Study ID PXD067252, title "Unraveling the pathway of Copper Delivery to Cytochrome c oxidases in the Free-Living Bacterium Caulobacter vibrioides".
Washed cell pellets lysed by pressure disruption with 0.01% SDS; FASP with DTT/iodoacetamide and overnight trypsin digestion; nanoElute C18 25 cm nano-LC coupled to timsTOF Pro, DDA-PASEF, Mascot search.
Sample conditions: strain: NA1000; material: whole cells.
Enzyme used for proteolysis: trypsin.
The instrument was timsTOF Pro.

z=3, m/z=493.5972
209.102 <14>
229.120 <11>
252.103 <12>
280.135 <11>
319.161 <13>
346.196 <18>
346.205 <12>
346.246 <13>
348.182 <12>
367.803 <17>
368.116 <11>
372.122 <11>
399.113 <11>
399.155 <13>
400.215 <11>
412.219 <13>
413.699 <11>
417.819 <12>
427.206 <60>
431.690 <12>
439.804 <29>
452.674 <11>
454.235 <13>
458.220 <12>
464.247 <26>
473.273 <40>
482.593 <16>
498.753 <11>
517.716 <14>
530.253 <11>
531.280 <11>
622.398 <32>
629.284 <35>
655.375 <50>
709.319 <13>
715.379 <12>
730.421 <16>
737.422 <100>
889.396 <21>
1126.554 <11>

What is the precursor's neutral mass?
1477.770 Da [(m/z − 1.00728) × 3].

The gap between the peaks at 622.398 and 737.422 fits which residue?
The difference is 115.024, which corresponds to aspartate (D), residue mass 115.027.

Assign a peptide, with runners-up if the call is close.
AHAFMALDYLAKK
Estimated confidence: 99%

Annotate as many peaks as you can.
209.102: b2
280.135: b3
346.246: y3
427.206: b4
622.398: y5
629.284: b6
737.422: y6

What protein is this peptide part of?
N-acyl-L-amino acid amidohydrolase (CCNA_02540, A0A0H3C9C6), residues 420 to 432.